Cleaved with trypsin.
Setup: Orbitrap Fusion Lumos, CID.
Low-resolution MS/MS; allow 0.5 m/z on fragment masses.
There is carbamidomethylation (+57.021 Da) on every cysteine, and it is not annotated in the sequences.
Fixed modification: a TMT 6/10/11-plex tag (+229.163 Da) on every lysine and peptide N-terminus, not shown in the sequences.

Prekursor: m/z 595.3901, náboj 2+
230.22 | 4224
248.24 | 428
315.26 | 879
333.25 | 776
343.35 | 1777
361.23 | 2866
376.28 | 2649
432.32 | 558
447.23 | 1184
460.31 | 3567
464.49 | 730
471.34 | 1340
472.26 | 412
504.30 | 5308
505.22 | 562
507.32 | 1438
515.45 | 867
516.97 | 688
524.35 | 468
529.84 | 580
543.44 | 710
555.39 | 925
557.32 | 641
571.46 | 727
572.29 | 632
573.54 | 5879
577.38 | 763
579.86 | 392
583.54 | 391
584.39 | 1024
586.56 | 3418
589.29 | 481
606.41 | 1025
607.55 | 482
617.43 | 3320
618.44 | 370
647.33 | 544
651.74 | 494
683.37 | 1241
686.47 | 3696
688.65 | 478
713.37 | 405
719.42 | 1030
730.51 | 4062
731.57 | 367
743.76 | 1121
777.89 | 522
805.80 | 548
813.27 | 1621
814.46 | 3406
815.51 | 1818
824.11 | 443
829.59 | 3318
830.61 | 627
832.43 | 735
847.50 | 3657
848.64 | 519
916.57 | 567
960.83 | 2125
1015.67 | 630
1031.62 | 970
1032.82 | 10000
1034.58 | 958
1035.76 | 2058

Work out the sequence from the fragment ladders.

Precursor at m/z 595.3901 and 2+, hence neutral mass 1188.766 Da.

Reading from the C-terminal end, the y series starts at water plus a proton (19.018):
y1 376.28: +357.26 = K(+229.16)
y2 447.23: +70.95 = A
y3 504.30: +57.07 = G
y4 617.43: +113.13 = L/I
y5 730.51: +113.08 = L/I
y6 829.59: +99.08 = V
From the final y ion to the full peptide (MH+): 360.18 = M with the terminal +229.16

The b-ion series, read from the N-terminus, with a start of 1.007 (one proton):
b1 361.23: +360.22 = M with the terminal +229.16
b2 460.31: +99.08 = V
b3 573.54: +113.23 = L/I
b4 686.47: +112.93 = L/I
b? 814.46: +127.99 = a gap that fits Q, or A + G (order open)
Last b ion to MH+ minus water: 357.30 = K(+229.16)

Answer: the peptide is MVLLGAK, with calculated mass 1188.767 Da. The steps do not tell L from I, so the letters chosen there are not shown by the ladders.

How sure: secure, 99%
Marked peaks:
333.25,a1
361.23,b1
376.28,y1
432.32,a2
447.23,y2
460.31,b2
504.30,y3
505.22,y3 13C
555.39,b3-H2O
573.54,b3
586.56,parent-H2O++
617.43,y4
618.44,y4 13C
686.47,b4
730.51,y5
731.57,y5 13C
814.46,b6
815.51,b6 13C
829.59,y6
830.61,y6 13C